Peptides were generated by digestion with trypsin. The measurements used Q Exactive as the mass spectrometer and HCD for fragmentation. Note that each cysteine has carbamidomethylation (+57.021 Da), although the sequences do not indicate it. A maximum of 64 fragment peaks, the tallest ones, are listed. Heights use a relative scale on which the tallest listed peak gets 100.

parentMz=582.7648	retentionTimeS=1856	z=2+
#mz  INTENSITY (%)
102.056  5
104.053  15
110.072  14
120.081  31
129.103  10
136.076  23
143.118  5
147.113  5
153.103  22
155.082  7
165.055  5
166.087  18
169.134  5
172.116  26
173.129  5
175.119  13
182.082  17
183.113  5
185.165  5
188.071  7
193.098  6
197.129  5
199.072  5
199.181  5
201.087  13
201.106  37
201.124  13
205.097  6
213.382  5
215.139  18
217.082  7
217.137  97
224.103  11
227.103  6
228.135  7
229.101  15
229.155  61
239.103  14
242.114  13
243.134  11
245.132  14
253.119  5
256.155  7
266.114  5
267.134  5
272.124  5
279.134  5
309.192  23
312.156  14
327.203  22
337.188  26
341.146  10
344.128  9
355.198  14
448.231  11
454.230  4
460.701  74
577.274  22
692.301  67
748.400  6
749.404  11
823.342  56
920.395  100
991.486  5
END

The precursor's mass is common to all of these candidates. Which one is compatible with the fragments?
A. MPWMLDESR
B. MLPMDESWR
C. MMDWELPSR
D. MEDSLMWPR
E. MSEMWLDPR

The answer is MLPMDESWR, option B. Looking at matched b and y ions, we get 2 for A, 8 for B, 1 for C, 1 for D and 1 for E.

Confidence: 99%
Peak assignments: [(175.119, "y1"), (448.231, "y3"), (577.274, "y4"), (692.301, "y5"), (823.342, "y6"), (920.395, "y7"), (460.701, "y7^2"), (245.132, "b2"), (217.137, "a2"), (199.072, "ES-18 internal"), (201.106, "PM-28 internal"), (217.082, "ES internal"), (229.101, "PM internal"), (344.128, "PMD internal"), (102.056, "Imm-E"), (104.053, "Imm-M")]